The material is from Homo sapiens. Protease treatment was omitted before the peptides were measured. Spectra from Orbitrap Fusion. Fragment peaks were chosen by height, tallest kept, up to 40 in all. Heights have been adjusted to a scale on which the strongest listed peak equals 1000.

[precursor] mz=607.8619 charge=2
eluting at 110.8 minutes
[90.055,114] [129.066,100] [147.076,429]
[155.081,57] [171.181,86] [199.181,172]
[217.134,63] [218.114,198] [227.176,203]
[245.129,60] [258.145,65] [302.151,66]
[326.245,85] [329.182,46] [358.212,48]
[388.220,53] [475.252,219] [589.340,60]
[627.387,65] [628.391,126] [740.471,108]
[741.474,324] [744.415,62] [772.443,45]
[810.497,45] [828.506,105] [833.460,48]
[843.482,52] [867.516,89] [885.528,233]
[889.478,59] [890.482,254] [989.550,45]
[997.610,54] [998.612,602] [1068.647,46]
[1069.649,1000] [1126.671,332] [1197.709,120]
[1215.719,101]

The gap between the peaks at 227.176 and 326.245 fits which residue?
A residue mass of 99.068, that of valine (V), matches the observed gap of 99.069.

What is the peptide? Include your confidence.
LLVGPFLSGLAGA
P(correct): 99%
Alternative assignments: none found

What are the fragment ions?
90.055: y1, 129.066: y2-H2O, 147.076: y2, 199.181: a2, 218.114: y3, 227.176: b2, 258.145: internal LSG, 302.151: internal GPF, 326.245: b3, 329.182: internal SGLA, 358.212: internal PFL, 388.220: y5, 475.252: y6, 627.387: b6, 740.471: b7, 889.478: y10, 997.610: b10, 1068.647: b11

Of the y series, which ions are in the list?
y1, y2, y3, y5, y6 and y10.

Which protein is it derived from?
Putative phospholipase B-like 2 (PLBD2, Q8NHP8), residues 29 to 41.

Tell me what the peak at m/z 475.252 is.
m/z 475.252 is y6: the last 6 residues (SGLAGA), charge 1+.